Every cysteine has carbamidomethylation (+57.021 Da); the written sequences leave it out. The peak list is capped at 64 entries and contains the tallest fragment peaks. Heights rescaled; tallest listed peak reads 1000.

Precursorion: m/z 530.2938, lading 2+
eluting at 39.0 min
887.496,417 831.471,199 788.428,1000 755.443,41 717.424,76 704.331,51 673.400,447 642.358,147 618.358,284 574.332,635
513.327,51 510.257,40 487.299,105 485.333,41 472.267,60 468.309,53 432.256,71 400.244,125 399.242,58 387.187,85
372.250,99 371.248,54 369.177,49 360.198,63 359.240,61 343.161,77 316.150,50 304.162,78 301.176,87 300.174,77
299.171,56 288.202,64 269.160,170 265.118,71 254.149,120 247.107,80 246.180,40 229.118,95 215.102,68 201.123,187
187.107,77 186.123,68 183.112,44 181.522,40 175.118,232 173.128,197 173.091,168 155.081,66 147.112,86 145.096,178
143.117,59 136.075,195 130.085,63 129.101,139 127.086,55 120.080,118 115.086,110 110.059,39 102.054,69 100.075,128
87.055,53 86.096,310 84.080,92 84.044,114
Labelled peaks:
mz,ion
175.118,y_1
288.202,y_2
359.240,y_3
487.299,y_4
574.332,y_5
673.400,y_6
788.428,y_7
887.496,y_8
173.091,b_2
387.187,b_4
155.081,b_2-H2O
254.149,b_3-H2O
369.177,b_4-H2O
145.096,a_2
173.128,int. TV-CO
183.112,int. TV-H2O
187.107,int. VS
201.123,int. TV
215.102,int. VD
316.150,int. TVD
84.044,immonium Q-NH3
86.096,immonium L/I
Leading candidate: ATVDVSQAIR (probable)
Molecular formula: C44H78N14O16
Monoisotopic mass: 1058.5720 Da
Precursor mass error: +1.0 ppm
Explained intensity: 56%
Bond coverage: 8 of 9
Neutral mass: 1058.573 Da
Residues whose order the peaks leave open: A1-T2
Another precursor seems to contribute: VENVSVSLGR [z=2] - b_2 229.118, b_3 343.161, y_4 432.256, y_6 618.358, y_7 717.424, y_8 831.471

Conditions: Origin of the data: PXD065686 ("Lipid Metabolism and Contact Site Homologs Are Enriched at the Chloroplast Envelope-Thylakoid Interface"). Source species: Lathyrus oleraceus. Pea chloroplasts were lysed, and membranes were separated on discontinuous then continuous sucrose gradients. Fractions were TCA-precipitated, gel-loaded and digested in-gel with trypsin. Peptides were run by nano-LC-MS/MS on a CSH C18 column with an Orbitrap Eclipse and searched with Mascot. The protease here was trypsin. The instrument in this experiment was Orbitrap Eclipse.